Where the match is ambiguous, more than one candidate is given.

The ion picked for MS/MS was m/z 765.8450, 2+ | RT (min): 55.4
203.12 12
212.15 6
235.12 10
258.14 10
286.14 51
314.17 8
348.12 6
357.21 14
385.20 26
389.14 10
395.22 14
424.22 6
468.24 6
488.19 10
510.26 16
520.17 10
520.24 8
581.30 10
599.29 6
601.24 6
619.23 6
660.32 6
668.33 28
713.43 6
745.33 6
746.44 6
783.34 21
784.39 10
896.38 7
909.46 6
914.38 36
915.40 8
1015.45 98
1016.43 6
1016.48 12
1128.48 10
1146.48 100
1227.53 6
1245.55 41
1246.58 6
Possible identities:
1) ADVVMTMDSADFTK (prob. 99%)
Modified residues: none; Formula: C64H103N15O24S2; Share of listed intensity explained: 72%; From protein: Hydroxysteroid dehydrogenase-like protein 2 (hsdl2, A0A8K9WQH6); Location: 384-397
Fragment matches:
203.12 12 ?
212.15 6 ?
235.12 10 ?
258.14 10 a3
286.14 51 b3
314.17 8 ?
348.12 6 ?
357.21 14 a4
385.20 26 b4
389.14 10 ?
395.22 14 ?
424.22 6 ?
468.24 6 ?
488.19 10 ?
510.26 16 y4
520.17 10 ?
520.24 8 ?
581.30 10 y5
599.29 6 b6-H2O
601.24 6 ?
619.23 6 ?
660.32 6 ?
668.33 28 y6
713.43 6 ?
745.33 6 ?
746.44 6 ?
783.34 21 y7
784.39 10 ?
896.38 7 y8-H2O
909.46 6 ?
914.38 36 y8
915.40 8 ?
1015.45 98 y9
1016.43 6 ?
1016.48 12 ?
1128.48 10 y10-H2O
1146.48 100 y10
1227.53 6 y11-H2O
1245.55 41 y11
1246.58 6 ?

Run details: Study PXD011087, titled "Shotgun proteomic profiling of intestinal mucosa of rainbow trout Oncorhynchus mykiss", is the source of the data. This sample is of Oncorhynchus mykiss origin. Cleaved with trypsin. Instrument used: TripleTOF 5600.